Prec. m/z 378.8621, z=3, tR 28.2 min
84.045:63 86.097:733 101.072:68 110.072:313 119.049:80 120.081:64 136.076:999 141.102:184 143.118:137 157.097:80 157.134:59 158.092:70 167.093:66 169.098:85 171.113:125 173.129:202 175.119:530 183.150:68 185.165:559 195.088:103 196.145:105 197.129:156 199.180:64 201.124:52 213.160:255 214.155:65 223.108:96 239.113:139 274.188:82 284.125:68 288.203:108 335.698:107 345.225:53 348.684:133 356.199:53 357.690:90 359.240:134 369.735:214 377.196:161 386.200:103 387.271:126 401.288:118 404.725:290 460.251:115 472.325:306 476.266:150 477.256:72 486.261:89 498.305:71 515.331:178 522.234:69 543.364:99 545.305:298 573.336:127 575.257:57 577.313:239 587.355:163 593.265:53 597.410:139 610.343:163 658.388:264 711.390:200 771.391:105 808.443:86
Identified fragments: immonium L/I at 86.097, immonium H at 110.072, immonium Y at 136.076, y1-NH3+ at 158.092, y1+ at 175.119, a2+ at 223.108, y6-H2O++ at 348.684, y6++ at 357.690, y7-H2O++ at 377.196, y7++ at 386.200, y4+ at 476.266, y9-H2O++ at 477.256, y9++ at 486.261, y5+ at 577.313, y7+ at 771.391
Best hit: YSLGHTGIMR (confidence 0.99)
Elemental formula: C49H79N15O14S
Calculated mass: 1133.5652 Da
Precursor mass error: -0.6 ppm
Source protein: YNCE-like beta-propeller domain-containing protein (FRAAL4178, Q0RI51)
Precursor neutral mass: 1133.564 Da

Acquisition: The biological source of the sample is Frankia alni ACN14a. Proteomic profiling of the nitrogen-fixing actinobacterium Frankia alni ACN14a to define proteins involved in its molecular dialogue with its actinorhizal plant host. Experimental condition: strain: ACN14a. Digestion was done with trypsin. The instrument was Q Exactive.